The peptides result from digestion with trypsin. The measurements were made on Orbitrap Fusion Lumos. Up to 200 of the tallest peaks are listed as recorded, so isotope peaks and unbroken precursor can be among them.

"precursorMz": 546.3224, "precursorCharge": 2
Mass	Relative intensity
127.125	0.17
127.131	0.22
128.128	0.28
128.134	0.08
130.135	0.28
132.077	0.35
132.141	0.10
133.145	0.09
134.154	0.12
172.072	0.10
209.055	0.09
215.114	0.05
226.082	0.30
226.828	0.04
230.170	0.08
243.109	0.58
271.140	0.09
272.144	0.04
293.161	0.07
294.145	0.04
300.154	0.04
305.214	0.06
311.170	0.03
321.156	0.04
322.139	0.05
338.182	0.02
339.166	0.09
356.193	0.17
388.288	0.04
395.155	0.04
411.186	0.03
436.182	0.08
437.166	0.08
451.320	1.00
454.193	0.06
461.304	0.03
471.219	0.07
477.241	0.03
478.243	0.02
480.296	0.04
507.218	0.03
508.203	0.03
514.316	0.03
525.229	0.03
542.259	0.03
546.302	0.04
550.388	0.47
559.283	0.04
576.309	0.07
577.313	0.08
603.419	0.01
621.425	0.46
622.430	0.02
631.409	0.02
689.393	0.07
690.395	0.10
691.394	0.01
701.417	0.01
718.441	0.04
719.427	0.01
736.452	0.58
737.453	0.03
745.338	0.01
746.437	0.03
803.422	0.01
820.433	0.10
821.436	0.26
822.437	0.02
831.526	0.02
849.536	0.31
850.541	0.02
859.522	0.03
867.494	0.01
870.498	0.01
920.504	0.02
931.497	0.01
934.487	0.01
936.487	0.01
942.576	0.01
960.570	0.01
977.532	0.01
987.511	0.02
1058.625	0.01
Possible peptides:
1. NQLDAVK(+304.21) | secure
Modifications: a TMTpro tag on K7; Molecular formula: C41[13C]7H83N11[15N]2O15; Theoretical neutral mass: 1090.6307 Da; Mass error: -0.4 ppm; Matched intensity: 70%; Bonds covered: 5 of 6; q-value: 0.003
Peak identities: 127.125 reporter ion | 127.131 reporter ion | 128.128 reporter ion | 128.134 reporter ion | 130.135 reporter ion | 132.141 reporter ion | 133.145 reporter ion | 134.154 reporter ion | 215.114 a2 | 226.082 b2-NH3 | 243.109 b2 | 300.154 internal-LDA | 305.214 tag ion | 338.182 b3-H2O | 339.166 b3-NH3 | 356.193 b3 | 451.320 y1 | 454.193 b4-NH3 | 471.219 b4 | 480.296 y6-H2O++ | 525.229 b5-NH3 | 542.259 b5 | 550.388 y2 | 603.419 y3-H2O | 621.425 y3 | 622.430 y3 isotope | 718.441 y4-H2O | 719.427 y4-NH3 | 736.452 y4 | 737.453 y4 isotope | 831.526 y5-H2O | 849.536 y5 | 850.541 y5 isotope | 960.570 y6-NH3